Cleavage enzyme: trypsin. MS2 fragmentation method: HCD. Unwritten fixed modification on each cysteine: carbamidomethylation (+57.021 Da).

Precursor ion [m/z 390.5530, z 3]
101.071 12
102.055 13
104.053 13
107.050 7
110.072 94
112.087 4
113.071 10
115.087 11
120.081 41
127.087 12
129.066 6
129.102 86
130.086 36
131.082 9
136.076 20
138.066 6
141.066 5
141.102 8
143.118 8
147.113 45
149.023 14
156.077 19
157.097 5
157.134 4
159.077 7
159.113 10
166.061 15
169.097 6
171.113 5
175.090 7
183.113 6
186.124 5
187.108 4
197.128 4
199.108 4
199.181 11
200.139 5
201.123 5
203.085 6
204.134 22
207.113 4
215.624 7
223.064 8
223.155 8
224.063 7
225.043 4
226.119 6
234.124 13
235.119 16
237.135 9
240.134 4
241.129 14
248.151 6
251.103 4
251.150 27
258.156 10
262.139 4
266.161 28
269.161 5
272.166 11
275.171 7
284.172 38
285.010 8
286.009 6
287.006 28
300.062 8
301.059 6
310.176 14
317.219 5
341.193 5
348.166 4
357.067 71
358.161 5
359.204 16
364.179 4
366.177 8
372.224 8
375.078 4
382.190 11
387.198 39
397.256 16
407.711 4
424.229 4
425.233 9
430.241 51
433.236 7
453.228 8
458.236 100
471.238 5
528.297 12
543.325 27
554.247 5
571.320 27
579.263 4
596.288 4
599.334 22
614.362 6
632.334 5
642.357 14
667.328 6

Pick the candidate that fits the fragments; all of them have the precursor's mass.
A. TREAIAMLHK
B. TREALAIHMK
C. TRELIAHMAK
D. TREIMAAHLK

A, peptide TREAIAMLHK. Matched b and y ions by option: 10 for A, 8 for B, 3 for C and 4 for D.

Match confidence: 99%
Annotation: 147.113: y1, 284.172: y2, 397.256: y3, 528.297: y4, 599.334: y5, 258.156: b2, 387.198: b3, 458.236: b4, 571.320: b5, 642.357: b6, 129.102: y1-18, 130.086: y1-17, 266.161: y2-18, 241.129: b2-17, 359.204: a3, 430.241: a4, 543.325: a5, 614.362: a6, 382.190: int. MLH, 453.228: int. AMLH, 102.055: Imm-E, 104.053: Imm-M, 110.072: Imm-H, 112.087: Imm-R-17